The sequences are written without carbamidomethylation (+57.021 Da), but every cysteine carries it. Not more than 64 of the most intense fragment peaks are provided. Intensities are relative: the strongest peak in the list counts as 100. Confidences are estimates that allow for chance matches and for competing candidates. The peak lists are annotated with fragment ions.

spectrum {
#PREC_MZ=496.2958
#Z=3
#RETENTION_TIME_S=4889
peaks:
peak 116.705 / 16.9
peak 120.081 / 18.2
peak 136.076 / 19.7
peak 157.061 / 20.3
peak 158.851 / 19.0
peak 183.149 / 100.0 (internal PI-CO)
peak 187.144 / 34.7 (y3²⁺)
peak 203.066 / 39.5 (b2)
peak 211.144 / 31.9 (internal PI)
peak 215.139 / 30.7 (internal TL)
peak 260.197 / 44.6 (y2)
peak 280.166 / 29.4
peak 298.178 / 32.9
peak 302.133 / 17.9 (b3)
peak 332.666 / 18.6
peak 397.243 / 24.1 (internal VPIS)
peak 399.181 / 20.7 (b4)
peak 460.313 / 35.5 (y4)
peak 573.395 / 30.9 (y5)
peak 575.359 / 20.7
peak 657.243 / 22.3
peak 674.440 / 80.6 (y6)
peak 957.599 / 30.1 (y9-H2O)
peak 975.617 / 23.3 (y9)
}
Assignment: SDVPISTLTLSILK
Certainty: 0.99
Other contenders: none
PTMs: none
Chemical formula: C67H119N15O22
Calculated mass: 1485.8654 Da
Precursor mass error: +0.1 ppm
Share of listed intensity explained: 71%
Cleavages seen: 9 of 13
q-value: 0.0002
Order taken from the database: S1-D2, S6-L8, L13-K14

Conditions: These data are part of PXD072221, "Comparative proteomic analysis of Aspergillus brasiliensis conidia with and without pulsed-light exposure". This sample is of Aspergillus brasiliensis CBS 101740 origin. The sample: strain: CBS 101740; material: conidia; treatment: pulsed light; dose: 1.24 J/cm2. The proteins had been digested by trypsin. Acquisition instrument: Q Exactive HF.